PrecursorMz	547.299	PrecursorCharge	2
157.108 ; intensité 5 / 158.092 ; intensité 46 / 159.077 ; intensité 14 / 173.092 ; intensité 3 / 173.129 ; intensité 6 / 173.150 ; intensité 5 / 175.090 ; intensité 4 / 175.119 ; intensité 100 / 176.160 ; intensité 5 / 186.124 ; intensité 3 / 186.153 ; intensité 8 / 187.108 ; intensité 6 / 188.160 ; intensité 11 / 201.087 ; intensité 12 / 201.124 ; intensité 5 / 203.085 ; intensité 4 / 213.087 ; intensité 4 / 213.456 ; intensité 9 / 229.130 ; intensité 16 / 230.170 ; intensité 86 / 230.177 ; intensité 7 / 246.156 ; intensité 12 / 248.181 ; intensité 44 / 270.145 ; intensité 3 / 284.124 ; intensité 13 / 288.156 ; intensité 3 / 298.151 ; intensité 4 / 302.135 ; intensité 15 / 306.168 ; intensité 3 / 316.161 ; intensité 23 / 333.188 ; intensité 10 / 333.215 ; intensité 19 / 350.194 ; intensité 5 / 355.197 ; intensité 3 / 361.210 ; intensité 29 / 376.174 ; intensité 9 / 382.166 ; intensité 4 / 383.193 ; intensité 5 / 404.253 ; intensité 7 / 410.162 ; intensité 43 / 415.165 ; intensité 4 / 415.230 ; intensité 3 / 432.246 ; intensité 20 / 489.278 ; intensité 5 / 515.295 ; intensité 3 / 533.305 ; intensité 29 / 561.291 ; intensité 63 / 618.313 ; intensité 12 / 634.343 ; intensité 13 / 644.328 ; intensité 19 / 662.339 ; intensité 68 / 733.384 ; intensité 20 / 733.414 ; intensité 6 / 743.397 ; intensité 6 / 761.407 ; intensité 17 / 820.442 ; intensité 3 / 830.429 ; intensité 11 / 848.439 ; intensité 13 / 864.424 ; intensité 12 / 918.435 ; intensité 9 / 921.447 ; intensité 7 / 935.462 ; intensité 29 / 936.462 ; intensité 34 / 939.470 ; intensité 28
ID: [+229.1629]-MAETVSAR (confidence 0.99)
Modified residues: a TMT 6/10/11-plex tag on the N-terminus
Monoisotopic mass: 1092.5800 Da
Protein match: G protein-regulated inducer of neurite outgrowth 1 (Gprin1, Q3UNH4)
Species: Mus musculus
Observed mass: 1092.583 Da
Stretches of unproven order: none
Peak annotations:
175.119 → y1
230.170 → intact tag
662.339 → b4
561.291 → b3
158.092 → y1-NH3
533.305 → y5
361.210 → b1
316.161 → y3-NH3
432.246 → b2
733.384 → y7
333.215 → a1
644.328 → b4-H2O
761.407 → b5
229.130 → y2-NH3
302.135 → internal-AET
159.077 → internal-SA
634.343 → a4
284.124 → internal-AET-H2O
848.439 → b6
201.087 → internal-AE
246.156 → y2
830.429 → b6-H2O
333.188 → y3
404.253 → a2
173.129 → internal-TV-CO
743.397 → b5-H2O
733.414 → a5
187.108 → internal-VS
201.124 → internal-TV
157.108 → y1-H2O
173.092 → internal-AE-CO
820.442 → a6
415.230 → y4-NH3
288.156 → internal-TVS
270.145 → internal-TVS-H2O
515.295 → y5-H2O

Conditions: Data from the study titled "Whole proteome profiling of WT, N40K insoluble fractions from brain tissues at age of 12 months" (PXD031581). The sample analysed here came from Mus musculus. Conditions of this sample: run type: fraction series; material: hippocampus; time: 12 months of age; extract: RIPA-insoluble fraction (8 M urea, 2% SDS); tmt mix: wild type and N40K transgenic; fraction: 34. The protease used was trypsin. The fragmentation method was HCD, and the measurements were made on Q Exactive HF.